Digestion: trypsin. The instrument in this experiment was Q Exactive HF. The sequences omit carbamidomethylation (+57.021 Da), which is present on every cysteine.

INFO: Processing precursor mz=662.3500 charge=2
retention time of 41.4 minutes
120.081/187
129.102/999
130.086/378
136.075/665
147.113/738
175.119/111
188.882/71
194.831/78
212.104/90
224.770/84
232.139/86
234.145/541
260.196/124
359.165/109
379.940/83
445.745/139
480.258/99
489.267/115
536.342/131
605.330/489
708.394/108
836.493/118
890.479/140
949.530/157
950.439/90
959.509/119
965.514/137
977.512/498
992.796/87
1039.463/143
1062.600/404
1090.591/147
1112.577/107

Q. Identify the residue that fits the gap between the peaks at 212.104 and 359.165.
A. The difference is 147.061, which corresponds to phenylalanine (F), residue mass 147.068.

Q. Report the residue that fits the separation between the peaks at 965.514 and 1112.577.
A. The match is phenylalanine (F): gap 147.063, residue mass 147.068.

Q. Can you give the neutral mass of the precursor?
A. Taking the proton mass 1.00728 off the m/z and then multiplying by 2 gives 1322.685 Da.

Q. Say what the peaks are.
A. 147.113 -> y1; 260.196 -> y2; 536.342 -> y4; 708.394 -> y6; 836.493 -> y7; 965.514 -> y8; 1112.577 -> y9; 605.330 -> y10²⁺; 212.104 -> b2; 359.165 -> b3; 129.102 -> y1-H2O; 130.086 -> y1-NH3; 120.081 -> Imm-F; 136.075 -> Imm-Y

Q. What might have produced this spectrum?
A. NPFEKGDLYIK - 99%

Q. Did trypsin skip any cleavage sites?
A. 1, located after K5.

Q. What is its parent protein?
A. DnaJ homolog subfamily A member 2 (DNAJA2, O60884), residues 322 to 332.